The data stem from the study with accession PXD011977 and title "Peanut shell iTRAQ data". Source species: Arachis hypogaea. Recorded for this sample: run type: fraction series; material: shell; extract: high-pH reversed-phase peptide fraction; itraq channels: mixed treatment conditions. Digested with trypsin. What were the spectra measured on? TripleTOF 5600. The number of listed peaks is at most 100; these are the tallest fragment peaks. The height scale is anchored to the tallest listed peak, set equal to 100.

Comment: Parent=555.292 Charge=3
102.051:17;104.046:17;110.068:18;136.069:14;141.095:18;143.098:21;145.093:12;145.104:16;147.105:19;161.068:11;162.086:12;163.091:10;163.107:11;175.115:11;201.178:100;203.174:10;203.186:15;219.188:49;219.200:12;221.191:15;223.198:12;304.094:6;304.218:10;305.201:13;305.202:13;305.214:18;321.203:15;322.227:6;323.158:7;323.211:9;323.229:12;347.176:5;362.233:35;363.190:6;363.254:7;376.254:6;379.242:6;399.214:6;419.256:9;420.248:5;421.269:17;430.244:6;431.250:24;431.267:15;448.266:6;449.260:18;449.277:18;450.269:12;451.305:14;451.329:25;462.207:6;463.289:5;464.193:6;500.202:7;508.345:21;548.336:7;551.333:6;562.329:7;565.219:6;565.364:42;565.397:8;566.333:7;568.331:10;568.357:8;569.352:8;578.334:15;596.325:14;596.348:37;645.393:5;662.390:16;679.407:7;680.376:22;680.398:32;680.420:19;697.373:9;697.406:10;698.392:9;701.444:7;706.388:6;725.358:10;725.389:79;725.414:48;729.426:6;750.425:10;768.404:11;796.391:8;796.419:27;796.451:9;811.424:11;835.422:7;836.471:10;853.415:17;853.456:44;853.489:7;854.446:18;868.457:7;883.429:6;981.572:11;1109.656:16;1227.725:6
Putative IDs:
1. (itraq8)-GSFEAGMDGGK(itraq8) (confidence 0.99)
PTMs: an iTRAQ 8-plex tag on the N-terminus and an iTRAQ 8-plex tag on K11
Elemental formula: C57[13C]14H114N18[15N]2O23S
Monoisotopic mass: 1662.8497 Da
Cleavages seen: 10 of 10
Protein match: Tr-type G domain-containing protein (Ahy_B03g061659, A0A444ZRF7)
Order taken from the database: none
What each peak is:
- 305.214: intact tag
- 362.233: b(1)
- 421.269: a(2)
- 431.250: b(2)-H2O
- 449.260: b(2)
- 451.329: y(1)
- 508.345: y(2)
- 548.336: y(3)-NH3
- 565.364: y(3)
- 568.331: a(3)
- 578.334: b(3)-H2O
- 596.325: b(3)
- 662.390: y(4)-H2O
- 680.398: y(4)
- 725.389: b(4)
- 796.419: b(5)
- 811.424: y(5)
- 835.422: b(6)-H2O
- 853.456: b(6)
- 868.457: y(6)